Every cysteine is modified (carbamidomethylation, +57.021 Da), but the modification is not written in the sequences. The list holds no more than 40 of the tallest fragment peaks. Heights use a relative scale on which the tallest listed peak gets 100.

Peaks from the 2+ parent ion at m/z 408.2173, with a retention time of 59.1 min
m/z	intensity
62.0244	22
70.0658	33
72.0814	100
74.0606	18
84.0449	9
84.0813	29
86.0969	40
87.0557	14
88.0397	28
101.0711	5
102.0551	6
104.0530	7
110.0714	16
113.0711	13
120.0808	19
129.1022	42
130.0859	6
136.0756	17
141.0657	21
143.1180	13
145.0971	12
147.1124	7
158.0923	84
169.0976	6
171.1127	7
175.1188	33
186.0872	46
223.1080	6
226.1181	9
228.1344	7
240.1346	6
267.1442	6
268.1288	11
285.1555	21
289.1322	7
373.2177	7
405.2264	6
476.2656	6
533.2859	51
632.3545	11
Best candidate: VDDLPTR
Estimated probability: 75%
Peaks accounted for: 70.0658 (Imm-P), 72.0814 (Imm-V), 74.0606 (Imm-T), 86.0969 (Imm-L/I), 88.0397 (Imm-D), 158.0923 (y1-NH3), 175.1188 (y1), 373.2177 (y3)

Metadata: Species of origin: Phormidium sp. OSCR. Sample conditions: material: cell pellet; treatment: 13C-bicarbonate (2% 13C); setting: stirred photobioreactor, 16:8 h light:dark. Cleaved with trypsin. MS/MS on Q Exactive, fragmentation by HCD.